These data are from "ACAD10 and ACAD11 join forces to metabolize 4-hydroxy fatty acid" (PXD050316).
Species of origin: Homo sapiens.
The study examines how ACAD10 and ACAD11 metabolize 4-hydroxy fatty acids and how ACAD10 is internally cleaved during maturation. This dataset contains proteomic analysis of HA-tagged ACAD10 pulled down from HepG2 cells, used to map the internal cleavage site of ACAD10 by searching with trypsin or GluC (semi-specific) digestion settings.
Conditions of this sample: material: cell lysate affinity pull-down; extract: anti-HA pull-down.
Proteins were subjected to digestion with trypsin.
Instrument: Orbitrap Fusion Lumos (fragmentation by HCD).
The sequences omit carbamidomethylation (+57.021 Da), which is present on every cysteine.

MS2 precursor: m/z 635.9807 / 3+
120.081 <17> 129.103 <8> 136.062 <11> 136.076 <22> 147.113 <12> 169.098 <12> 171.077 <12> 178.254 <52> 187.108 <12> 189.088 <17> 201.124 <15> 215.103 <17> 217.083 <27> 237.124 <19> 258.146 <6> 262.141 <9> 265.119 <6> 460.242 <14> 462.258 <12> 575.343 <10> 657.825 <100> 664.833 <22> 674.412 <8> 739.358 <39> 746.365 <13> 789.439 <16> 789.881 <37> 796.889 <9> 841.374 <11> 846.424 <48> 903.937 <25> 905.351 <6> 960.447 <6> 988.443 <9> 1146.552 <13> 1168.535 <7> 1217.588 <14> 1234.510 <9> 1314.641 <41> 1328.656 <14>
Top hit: VDVTYPAGFMDVISIEK with a sodium ion in place of a proton (+21.982 Da); the site is not settled
Reliability: low, 40%
Other possibilities: none
Neutral mass: 1904.920 Da
Peaks accounted for: 846.424: y15++, 903.937: y16++, 664.833: y12++, 136.076: imm. Y, 120.081: imm. F, 215.103: b2+, 1328.656: y12+, 147.113: y1+, 187.108: a2+, 796.889: y14++, 129.103: y1-H2O+, 258.146: y2-H2O+